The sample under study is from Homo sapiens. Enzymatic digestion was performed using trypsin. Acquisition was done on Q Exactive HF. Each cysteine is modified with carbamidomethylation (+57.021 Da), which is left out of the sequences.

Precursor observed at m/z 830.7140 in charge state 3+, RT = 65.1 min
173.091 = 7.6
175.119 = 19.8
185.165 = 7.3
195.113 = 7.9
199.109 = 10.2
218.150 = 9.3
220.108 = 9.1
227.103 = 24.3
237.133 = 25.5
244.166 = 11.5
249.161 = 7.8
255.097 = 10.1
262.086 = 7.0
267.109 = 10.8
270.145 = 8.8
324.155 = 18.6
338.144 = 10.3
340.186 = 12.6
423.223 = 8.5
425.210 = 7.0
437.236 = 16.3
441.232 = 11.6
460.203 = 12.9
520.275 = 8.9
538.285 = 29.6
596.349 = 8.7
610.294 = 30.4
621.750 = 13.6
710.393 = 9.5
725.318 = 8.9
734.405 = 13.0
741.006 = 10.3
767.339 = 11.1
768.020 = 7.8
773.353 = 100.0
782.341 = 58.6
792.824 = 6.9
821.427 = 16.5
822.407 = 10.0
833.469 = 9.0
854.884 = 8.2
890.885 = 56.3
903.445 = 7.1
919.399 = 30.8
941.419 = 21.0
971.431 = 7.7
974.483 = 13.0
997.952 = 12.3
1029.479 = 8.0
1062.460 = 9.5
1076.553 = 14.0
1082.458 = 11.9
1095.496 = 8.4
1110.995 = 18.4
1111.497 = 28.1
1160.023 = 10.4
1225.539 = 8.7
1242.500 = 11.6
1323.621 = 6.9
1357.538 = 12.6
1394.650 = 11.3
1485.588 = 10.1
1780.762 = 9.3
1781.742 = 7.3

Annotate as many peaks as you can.
b2 173.09
y1 175.12
b3 270.15
int. PPE 324.16
int. PEL 340.19
y3 425.21
int. PPEL 437.24
int. PELT 441.23
y8++ 460.20
int. PPELT 538.29
y5 610.29
y10++ 621.75
y6 725.32
y19+++ 741.01
y20+++ 773.35
y7 782.34
y13++ 792.82
y15++ 890.89
y8 919.40
y16++ 941.42
y17++ 997.95
y18++ 1062.46
y9 1082.46
y19++ 1111.00
y19++ isotope 1111.50
y10 1242.50
y11 1357.54
y12 1485.59
y15 1780.76

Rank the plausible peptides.
TAPPELTPVVQDCYHGDGQSYR - firm, 99%